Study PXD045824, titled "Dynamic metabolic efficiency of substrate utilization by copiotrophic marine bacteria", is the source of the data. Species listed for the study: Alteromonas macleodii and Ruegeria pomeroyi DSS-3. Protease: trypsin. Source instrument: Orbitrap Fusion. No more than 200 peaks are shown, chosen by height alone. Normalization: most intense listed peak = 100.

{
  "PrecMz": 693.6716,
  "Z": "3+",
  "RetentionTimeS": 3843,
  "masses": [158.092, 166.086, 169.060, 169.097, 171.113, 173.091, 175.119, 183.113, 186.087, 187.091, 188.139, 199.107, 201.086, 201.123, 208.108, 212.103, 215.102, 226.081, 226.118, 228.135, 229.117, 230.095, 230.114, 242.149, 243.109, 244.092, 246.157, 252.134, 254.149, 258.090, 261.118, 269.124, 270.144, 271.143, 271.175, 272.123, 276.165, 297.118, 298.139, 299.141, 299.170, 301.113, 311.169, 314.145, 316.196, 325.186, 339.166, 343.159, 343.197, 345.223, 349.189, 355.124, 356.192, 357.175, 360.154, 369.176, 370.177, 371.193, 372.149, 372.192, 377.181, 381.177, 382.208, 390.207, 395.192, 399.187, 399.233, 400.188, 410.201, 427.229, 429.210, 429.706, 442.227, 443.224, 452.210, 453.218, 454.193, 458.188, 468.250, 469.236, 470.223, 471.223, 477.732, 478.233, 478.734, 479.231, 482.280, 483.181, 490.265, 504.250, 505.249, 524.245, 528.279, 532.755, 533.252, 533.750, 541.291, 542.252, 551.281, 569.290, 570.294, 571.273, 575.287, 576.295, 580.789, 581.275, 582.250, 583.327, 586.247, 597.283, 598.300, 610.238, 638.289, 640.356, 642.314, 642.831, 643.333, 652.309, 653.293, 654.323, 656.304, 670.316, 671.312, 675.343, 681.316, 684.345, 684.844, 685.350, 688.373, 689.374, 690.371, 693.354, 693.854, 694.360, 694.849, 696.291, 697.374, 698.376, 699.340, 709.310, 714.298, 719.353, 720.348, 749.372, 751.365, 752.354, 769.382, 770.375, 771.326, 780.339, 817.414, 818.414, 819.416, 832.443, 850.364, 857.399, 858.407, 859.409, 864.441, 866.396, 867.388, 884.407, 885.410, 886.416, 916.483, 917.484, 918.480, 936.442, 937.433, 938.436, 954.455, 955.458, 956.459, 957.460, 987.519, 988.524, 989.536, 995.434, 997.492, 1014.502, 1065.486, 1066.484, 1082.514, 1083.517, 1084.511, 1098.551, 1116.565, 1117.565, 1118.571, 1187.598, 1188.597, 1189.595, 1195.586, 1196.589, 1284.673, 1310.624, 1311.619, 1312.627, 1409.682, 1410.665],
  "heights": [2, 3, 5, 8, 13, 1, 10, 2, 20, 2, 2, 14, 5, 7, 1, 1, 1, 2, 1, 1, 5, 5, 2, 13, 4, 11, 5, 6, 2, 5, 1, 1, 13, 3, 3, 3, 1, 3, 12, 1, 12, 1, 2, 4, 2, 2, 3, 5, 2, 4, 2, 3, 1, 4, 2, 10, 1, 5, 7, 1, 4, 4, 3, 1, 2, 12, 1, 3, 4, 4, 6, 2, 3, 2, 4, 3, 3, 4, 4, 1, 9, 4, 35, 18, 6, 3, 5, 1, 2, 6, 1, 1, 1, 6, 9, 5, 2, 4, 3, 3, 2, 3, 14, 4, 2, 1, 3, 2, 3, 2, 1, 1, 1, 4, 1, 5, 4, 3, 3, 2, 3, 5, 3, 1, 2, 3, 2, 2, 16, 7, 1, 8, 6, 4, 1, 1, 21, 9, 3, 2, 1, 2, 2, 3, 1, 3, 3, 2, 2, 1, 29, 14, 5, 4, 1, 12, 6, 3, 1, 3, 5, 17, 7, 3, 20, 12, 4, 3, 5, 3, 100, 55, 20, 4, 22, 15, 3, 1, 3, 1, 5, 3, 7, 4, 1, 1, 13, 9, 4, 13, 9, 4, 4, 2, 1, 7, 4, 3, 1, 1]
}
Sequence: IGQGADQVDLQPC[Carbamidomethyl]GGTHVAR (high)
Modifications: carbamidomethylation on C13 | Chemical formula: C85H139N29O30S | Calculated monoisotopic mass: 2077.9963 Da | Precursor mass error: -1.6 ppm | Share of listed intensity explained: 54% | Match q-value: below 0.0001 | Taxon: Ruegeria pomeroyi | Order not fixed by the main ion series: I1-G2
What each peak is:
- 158.092: y1-NH3
- 171.113: b2
- 175.119: y1
- 186.087: internal GQ
- 187.091: internal GQ+i
- 201.123: internal DL-CO
- 215.102: internal VD
- 226.118: internal QP
- 228.135: internal QV
- 229.117: internal DL
- 230.095: internal PC[Carbamidomethyl]-CO
- 242.149: internal LQ
- 243.109: internal GQG
- 244.092: internal DQ
- 246.157: y2
- 258.090: internal PC[Carbamidomethyl]
- 271.175: a3
- 299.170: b3
- 314.145: internal GQGA
- 339.166: b4-NH3
- 343.159: internal DQV
- 345.223: y3
- 349.189: y7(2+)
- 356.192: b4
- 357.175: internal DLQ
- 372.149: internal QGAD
- 399.233: a5
- 410.201: b5-NH3
- 427.229: b5
- 429.210: y8(2+)
- 458.188: internal DQVD
- 477.732: y9(2+)
- 478.233: y9(2+)+i
- 478.734: y9(2+)+2i
- 479.231: y9(2+)+3i
- 482.280: y4
- 524.245: b6-H2O
- 532.755: y10-H2O(2+)
- 533.252: y10-NH3(2+)
- 533.750: y10-NH3(2+)+i
- 542.252: b6
- 583.327: y5
- 598.300: y11(2+)
- 610.238: internal PC[Carbamidomethyl]GGTH
- 640.356: y6
- 642.314: a7
- 652.309: b7-H2O
- 653.293: b7-NH3
- 670.316: b7
- 697.374: y7
- 698.376: y7+i
- 751.365: b8-H2O
- 752.354: b8-NH3
- 769.382: b8
- 857.399: y8
- 858.407: y8+i
- 859.409: y8+2i
- 866.396: b9-H2O
- 867.388: b9-NH3
- 884.407: b9
- 885.410: b9+i
- 886.416: b9+2i
- 936.442: y9-H2O
- 937.433: y9-NH3
- 938.436: y9-NH3+i
- 954.455: y9
- 955.458: y9+i
- 956.459: y9+2i
- 957.460: y9+3i
- 997.492: b10
- 1065.486: y10-NH3
- 1066.484: y10-NH3+i
- 1082.514: y10
- 1083.517: y10+i
- 1084.511: y10+2i
- 1195.586: y11
- 1196.589: y11+i
- 1310.624: y12
- 1311.619: y12+i
- 1312.627: y12+2i
- 1409.682: y13
Apparently also in the isolation window: TPAEAVELANNTR (2+, m/z 693.35): b2 199.107, b3 270.144, y2 276.165, y3 390.207, b4 399.187, b5 470.223, y4 504.250, b6 569.290, y5 575.287, y6 688.373, y7 817.414, y8 916.483, y9 987.519, y10 1116.565, y11 1187.598